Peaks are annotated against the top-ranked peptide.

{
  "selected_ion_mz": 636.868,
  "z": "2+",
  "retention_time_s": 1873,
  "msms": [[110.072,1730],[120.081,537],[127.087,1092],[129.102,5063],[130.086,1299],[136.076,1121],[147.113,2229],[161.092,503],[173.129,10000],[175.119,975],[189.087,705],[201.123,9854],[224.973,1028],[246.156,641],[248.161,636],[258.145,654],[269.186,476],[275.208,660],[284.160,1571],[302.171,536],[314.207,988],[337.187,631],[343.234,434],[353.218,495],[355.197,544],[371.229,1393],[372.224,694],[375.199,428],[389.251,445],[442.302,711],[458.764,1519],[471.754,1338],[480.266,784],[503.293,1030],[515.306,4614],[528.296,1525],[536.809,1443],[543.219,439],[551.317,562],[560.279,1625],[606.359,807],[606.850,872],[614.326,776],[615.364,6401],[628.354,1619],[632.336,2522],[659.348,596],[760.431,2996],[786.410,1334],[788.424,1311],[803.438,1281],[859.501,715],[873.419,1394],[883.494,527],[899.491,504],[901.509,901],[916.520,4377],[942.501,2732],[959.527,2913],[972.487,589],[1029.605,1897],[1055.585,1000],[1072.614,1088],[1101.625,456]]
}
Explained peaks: 147.113 is y_1+; 275.208 is y_2+; 389.251 is y_3+; 503.293 is y_4+; 632.336 is y_5+; 803.438 is y_6+; 959.527 is y_8+; 480.266 is y_8++; 1072.614 is y_9+; 536.809 is y_9++; 201.123 is b_2+; 314.207 is b_3+; 371.229 is b_4+; 129.102 is y_1-H2O+; 130.086 is y_1-NH3+; 372.224 is y_3-NH3+; 614.326 is y_5-H2O+; 786.410 is y_6-NH3+; 942.501 is y_8-NH3+; 471.754 is y_8-NH3++; 1055.585 is y_9-NH3+; 528.296 is y_9-NH3++; 353.218 is b_4-H2O+; 173.129 is a_2+; 343.234 is a_4+; 628.354 is precursor-NH3++
Likeliest peptide: SLLGVK[+43.0058]ENNKK
Match confidence: 0.90
Mods: carbamylation on K6 | Backbone bonds with an ion: 9 of 10 | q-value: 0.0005 | From protein: RNA-binding protein with serine-rich domain 1 (RNPS1, Q15287) | Residues: 10-20 | Taxon: Homo sapiens | Precursor neutral mass: 1271.721 Da | Order taken from the database: S1-L2

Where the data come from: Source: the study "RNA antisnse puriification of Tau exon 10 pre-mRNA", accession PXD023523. Organism of origin: Homo sapiens. Proteolysis: trypsin. MS/MS on Q Exactive HF, fragmentation by HCD.